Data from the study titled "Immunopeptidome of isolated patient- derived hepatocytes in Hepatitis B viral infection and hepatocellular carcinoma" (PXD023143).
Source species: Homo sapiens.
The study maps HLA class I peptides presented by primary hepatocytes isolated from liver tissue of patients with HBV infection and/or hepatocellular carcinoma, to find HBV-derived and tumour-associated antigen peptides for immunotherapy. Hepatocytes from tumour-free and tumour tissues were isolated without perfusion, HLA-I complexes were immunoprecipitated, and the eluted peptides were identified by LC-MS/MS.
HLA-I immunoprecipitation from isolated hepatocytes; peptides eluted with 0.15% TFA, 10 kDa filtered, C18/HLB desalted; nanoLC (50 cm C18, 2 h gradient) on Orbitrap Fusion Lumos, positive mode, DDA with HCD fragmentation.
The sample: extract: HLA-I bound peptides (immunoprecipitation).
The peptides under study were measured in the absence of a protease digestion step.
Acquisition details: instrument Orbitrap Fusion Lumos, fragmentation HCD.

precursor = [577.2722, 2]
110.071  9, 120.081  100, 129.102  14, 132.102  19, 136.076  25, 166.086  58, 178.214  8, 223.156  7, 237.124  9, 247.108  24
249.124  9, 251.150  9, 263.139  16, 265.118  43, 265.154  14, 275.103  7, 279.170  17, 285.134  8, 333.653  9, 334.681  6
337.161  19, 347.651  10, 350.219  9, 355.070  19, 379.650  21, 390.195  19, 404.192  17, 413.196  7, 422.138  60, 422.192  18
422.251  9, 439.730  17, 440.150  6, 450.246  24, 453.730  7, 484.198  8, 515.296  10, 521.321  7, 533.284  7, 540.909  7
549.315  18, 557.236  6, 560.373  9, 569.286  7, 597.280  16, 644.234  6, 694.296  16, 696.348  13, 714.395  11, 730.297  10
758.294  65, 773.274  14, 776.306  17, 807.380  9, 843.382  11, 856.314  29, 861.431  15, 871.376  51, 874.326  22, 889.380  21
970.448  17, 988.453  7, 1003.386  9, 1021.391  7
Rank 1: EYM[+15.9949]AQHLVF [99%]
Modified residues: oxidation on M3
Elemental formula: C53H76N12O15S
Monoisotopic mass: 1152.5274 Da
Mass error: +2.1 ppm
Share of listed intensity explained: 57%
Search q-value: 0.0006
Protein match: Striatin-interacting protein 1 (STRIP1, Q5VSL9)
Residues: 598-606
Taxon: Homo sapiens
Observed mass: 1152.530 Da
Residues the ladder does not order: E1-Y2, A4-Q5
Fragment annotation: imm F at 120.081, b(6)-H2O at 758.294, b(3)-H2O at 422.138, y(1) at 166.086, b(7)-H2O at 871.376, a(2) at 265.118, imm Y at 136.076, int(AQHL) at 450.246, b(7) at 889.380, b(6)-H2O^2+ at 379.650, int(AQH) at 337.161, b(6) at 776.306, b(8)-H2O at 970.448, y(7) at 861.431, y(2) at 265.154, y(6) at 714.395, y(4) at 515.296, int(HL) at 251.150, imm H at 110.071, int(HLV) at 350.219, int(M[+15.9949]AQH) at 484.198, b(8) at 988.453, int(HL-CO) at 223.156, b(2)-H2O at 275.103, b(3) at 440.150